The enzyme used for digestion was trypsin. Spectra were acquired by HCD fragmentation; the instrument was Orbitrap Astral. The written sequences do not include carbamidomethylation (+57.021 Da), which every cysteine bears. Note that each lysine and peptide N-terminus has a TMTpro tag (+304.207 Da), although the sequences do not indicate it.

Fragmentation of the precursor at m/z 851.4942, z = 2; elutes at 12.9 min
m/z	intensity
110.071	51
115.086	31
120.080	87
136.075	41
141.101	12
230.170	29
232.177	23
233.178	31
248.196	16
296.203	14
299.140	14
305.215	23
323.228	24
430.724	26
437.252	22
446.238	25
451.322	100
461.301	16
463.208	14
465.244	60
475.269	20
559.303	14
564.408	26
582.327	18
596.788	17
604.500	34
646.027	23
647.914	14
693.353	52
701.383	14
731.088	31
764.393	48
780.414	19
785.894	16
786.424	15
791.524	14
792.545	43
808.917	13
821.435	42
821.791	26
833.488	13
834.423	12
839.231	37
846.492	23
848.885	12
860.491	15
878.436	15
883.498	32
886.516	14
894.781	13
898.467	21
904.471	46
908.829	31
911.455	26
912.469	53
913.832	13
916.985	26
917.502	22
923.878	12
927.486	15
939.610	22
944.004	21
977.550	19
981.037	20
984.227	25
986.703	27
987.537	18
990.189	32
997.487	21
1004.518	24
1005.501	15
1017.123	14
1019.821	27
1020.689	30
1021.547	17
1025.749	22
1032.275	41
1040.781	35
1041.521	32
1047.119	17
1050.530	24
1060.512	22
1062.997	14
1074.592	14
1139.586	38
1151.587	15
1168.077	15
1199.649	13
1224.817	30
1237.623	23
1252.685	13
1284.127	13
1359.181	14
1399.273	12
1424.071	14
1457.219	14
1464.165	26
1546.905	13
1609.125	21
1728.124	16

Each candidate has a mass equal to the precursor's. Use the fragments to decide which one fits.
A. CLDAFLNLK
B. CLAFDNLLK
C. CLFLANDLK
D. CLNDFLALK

A

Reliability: 98%
Peak assignments: 120.080 -> immonium F; 305.215 -> intact tag; 437.252 -> a1; 451.322 -> y1; 465.244 -> b1; 564.408 -> y2; 693.353 -> b3; 764.393 -> b4; 791.524 -> y4; 911.455 -> b5